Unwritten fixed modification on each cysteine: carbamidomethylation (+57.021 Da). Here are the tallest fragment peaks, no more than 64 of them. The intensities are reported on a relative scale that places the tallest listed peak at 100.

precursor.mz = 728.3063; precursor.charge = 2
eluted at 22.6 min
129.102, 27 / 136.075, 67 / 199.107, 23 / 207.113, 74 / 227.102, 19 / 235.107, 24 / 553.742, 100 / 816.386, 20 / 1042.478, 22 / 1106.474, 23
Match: AYDPEAM(ox)EETQR (60%); another sequence or form (40%)
Neutral mass: 1454.598 Da
Annotated peaks: 136.075 (Y immonium), 199.107 (int(PE-CO)), 207.113 (a2), 227.102 (int(PE)), 235.107 (b2), 553.742 (y9²⁺), 816.386 (y7-CH4SO), 1042.478 (y9-CH4SO), 1106.474 (y9)

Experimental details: The protein sample was treated with trypsin for digestion. The mass spectrometer used for acquisition was Q Exactive.